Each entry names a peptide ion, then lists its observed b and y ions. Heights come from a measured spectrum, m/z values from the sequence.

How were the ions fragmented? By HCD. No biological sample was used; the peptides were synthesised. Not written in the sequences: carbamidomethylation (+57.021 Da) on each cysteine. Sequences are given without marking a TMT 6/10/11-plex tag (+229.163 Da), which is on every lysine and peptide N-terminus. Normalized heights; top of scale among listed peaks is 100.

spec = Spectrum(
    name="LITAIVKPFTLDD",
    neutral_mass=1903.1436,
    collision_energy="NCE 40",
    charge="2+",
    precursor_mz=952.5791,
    msms=[(249.072,3,"y2"),(343.254,100,"b1"),(456.338,49,"b2"),(557.386,45,"b3"),(599.420,31,"b7^2"),(628.423,78,"b4"),(707.325,9,"y6"),(721.481,8,"b9^2"),(741.507,58,"b5"),(772.005,3,"b10^2"),(840.576,32,"b6"),(886.060,4,"b12^2"),(1064.583,10,"y7"),(1163.651,4,"y8")]
)

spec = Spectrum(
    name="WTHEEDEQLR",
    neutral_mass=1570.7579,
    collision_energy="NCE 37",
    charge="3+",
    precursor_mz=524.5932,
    msms=[(175.119,46,"y1"),(288.203,12,"y2"),(327.682,62,"b3^2"),(392.203,42,"b4^2"),(416.262,53,"y3"),(456.724,18,"b5^2"),(514.238,29,"b6^2"),(517.297,100,"b2"),(528.241,9,"y8^2"),(545.304,50,"y4"),(578.759,20,"b7^2"),(642.788,5,"b8^2"),(654.356,30,"b3"),(660.331,55,"y5"),(699.330,2,"b9^2"),(783.399,4,"b4"),(789.374,69,"y6"),(912.441,1,"b5"),(918.416,63,"y7"),(1027.468,2,"b6"),(1055.475,4,"y8"),(1156.511,4,"b7")]
)

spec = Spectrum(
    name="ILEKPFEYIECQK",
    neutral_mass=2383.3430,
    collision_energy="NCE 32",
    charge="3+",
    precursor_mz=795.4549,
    msms=[(332.686,4,"y3^2"),(343.254,43,"b1"),(376.276,36,"y1"),(397.207,3,"y4^2"),(456.338,19,"b2"),(471.823,70,"b4^2"),(504.334,24,"y2"),(520.349,6,"b5^2"),(585.381,31,"b3"),(593.884,28,"b6^2"),(599.802,2,"y7^2"),(658.405,100,"b7^2"),(664.365,56,"y3"),(721.863,3,"y9^2"),(739.937,99,"b8^2"),(793.408,73,"y4"),(796.479,65,"b9^2"),(861.000,58,"b10^2"),(900.492,40,"y10^2"),(906.492,34,"y5"),(941.015,14,"b11^2"),(942.639,15,"b4"),(965.013,21,"y11^2"),(1005.045,12,"b12^2"),(1021.555,60,"y12^2"),(1069.555,40,"y6"),(1186.760,2,"b6"),(1198.598,12,"y7"),(1315.803,6,"b7"),(1345.666,6,"y8"),(1442.719,43,"y9"),(1478.866,5,"b8"),(1591.950,4,"b9"),(1720.993,3,"b10")]
)

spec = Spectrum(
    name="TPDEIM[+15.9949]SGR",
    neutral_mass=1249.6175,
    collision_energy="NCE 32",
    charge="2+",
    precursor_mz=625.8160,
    msms=[(175.119,15,"y1"),(331.218,100,"b1"),(543.298,69,"b3"),(579.292,15,"y5"),(672.340,38,"b4"),(708.334,38,"y6"),(785.424,31,"b5"),(920.414,69,"y8"),(932.460,15,"b6")]
)

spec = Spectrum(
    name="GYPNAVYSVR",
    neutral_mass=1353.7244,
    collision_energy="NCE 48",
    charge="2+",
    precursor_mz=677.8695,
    msms=[(175.119,77,"y1"),(274.187,12,"y2"),(287.192,100,"b1"),(361.219,10,"y3"),(450.255,92,"b2"),(524.283,9,"y4"),(547.308,3,"b3"),(623.351,5,"y5"),(661.351,65,"b4"),(694.388,7,"y6"),(732.388,46,"b5"),(808.431,5,"y7"),(831.456,11,"b6"),(905.484,13,"y8"),(1068.547,2,"y9")]
)

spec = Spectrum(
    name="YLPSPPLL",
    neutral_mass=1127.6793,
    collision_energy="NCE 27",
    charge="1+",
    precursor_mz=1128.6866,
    msms=[(342.239,7,"y3"),(393.234,27,"b1"),(439.292,68,"y4"),(506.318,100,"b2"),(603.370,4,"b3"),(623.376,21,"y6"),(690.402,49,"b4"),(736.460,6,"y7"),(997.592,4,"b7")]
)

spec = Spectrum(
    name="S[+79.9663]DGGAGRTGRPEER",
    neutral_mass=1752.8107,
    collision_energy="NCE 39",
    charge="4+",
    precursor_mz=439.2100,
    msms=[(175.119,33,"y1"),(265.632,13,"y4^2"),(304.162,30,"y2"),(353.188,2,"y9^3"),(372.193,8,"y6^2"),(376.867,3,"y10^3"),(395.874,4,"y11^3"),(397.169,3,"b1"),(414.881,100,"y12^3"),(422.717,25,"y7^2"),(433.204,9,"y3"),(453.224,8,"y13^3"),(530.257,31,"y4"),(626.238,8,"b4")]
)

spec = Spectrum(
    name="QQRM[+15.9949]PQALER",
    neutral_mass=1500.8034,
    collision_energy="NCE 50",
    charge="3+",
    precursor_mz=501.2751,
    msms=[(175.119,100,"y1"),(304.162,7,"y2"),(321.698,21,"b3^2"),(357.201,2,"y6^2"),(358.229,63,"b1"),(417.246,10,"y3"),(486.287,39,"b2"),(488.283,22,"y4"),(616.341,9,"y5"),(664.353,2,"b9^2"),(713.394,30,"y6")]
)

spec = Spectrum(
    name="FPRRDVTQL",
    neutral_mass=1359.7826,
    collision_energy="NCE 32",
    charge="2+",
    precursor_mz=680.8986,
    msms=[(260.160,14,"y2"),(377.239,45,"b1"),(393.750,50,"b4^2"),(451.264,100,"b5^2"),(492.783,16,"y8^2"),(500.798,18,"b6^2"),(551.322,11,"b7^2"),(615.351,68,"b8^2"),(630.393,12,"b3"),(731.405,12,"y6"),(786.494,8,"b4"),(984.559,22,"y8")]
)

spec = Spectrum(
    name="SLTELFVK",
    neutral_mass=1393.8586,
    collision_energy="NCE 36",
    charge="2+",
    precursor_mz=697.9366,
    msms=[(317.202,29,"b1"),(376.276,100,"y1"),(430.286,30,"b2"),(475.344,39,"y2"),(531.334,18,"b3"),(622.413,43,"y3"),(660.377,55,"b4"),(735.497,18,"y4"),(773.461,42,"b5"),(864.539,21,"y5"),(920.529,45,"b6"),(965.587,34,"y6"),(1019.597,33,"b7"),(1078.671,10,"y7")]
)